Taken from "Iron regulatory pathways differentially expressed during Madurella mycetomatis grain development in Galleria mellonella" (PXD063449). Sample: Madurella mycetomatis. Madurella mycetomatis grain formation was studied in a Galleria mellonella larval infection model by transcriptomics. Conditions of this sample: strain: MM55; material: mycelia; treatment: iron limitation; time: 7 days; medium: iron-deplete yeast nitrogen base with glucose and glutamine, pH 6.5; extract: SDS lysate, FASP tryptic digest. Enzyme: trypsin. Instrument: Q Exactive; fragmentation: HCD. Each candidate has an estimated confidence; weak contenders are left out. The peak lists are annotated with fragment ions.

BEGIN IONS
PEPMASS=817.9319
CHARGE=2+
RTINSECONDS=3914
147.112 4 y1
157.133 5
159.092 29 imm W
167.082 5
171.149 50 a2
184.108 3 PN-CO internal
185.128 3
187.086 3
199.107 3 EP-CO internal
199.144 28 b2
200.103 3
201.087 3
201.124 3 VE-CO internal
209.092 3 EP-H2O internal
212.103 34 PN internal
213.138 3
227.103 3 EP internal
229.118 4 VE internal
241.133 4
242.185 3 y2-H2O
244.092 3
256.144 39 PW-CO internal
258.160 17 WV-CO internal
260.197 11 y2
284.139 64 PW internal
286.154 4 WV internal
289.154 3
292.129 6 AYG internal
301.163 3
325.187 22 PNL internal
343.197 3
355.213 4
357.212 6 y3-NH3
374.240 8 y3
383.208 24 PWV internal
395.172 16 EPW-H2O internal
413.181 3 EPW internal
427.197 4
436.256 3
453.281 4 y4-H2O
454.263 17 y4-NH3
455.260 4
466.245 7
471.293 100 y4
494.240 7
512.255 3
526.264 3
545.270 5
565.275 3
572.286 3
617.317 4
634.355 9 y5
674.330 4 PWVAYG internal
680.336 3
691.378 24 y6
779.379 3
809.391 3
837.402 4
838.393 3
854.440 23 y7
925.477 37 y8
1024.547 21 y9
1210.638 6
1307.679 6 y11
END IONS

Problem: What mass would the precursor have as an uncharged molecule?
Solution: By the relation M = (m/z − 1.00728) × 2, M is 1633.849 Da.

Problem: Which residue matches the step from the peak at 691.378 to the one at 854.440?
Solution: Gap of 163.062 observed, consistent with residue mass 163.063 for tyrosine (Y).

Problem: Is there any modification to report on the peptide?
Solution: No reportable modification.

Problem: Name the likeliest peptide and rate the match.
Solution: VVEPWVAYGYPNLK [confident]

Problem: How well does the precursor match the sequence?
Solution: m/z (calc) = 817.9325; error = -0.7 ppm.

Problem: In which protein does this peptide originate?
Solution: 60S ribosomal protein L7 (MMYC01_208150, A0A175VSZ5), residues 142 to 155.

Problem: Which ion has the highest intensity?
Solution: Ion y4 is the peak at m/z 471.293: the last 4 residues (PNLK), charge 1+.